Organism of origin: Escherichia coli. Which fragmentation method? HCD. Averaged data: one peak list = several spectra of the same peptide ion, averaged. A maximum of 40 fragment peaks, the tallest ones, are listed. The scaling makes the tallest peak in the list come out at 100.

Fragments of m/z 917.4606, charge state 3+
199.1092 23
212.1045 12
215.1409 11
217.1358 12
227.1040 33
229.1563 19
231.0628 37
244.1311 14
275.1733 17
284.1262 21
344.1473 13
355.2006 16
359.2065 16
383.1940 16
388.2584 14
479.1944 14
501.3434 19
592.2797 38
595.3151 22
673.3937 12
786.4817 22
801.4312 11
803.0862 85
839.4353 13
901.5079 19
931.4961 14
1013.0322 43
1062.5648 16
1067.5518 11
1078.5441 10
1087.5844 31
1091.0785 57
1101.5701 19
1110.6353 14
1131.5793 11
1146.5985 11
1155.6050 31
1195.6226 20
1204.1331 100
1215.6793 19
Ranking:
- DDLPEGVYNEQFKKWDLGDILGAK, 99%
Modified residues: none; Monoisotopic mass: 2749.3599 Da; Bonds covered: 15 of 23; Protein match: Lysine--tRNA ligase (lysS, P0A8N3); Protein's organism: Escherichia coli; Order taken from the database: N9-K13, G18-D19, G22-K24
Fragment ions: 275.1733 is y_3; 388.2584 is y_4; 501.3434 is y_5; 673.3937 is y_7; 786.4817 is y_8; 901.5079 is y_9; 1087.5844 is y_10; 1215.6793 is y_11; 931.4961 is y_16 2+; 1013.0322 is y_17 2+; 1062.5648 is y_18 2+; 1091.0785 is y_19 2+; 1155.6050 is y_20 2+; 1204.1331 is y_21 2+; 803.0862 is y_21 3+; 231.0628 is b_2; 344.1473 is b_3; 1146.5985 is y_20-H2O 2+; 1195.6226 is y_21-NH3 2+; 199.1092 is internal PE-CO; 227.1040 is internal PE; 284.1262 is internal PEG; 383.1940 is internal PEGV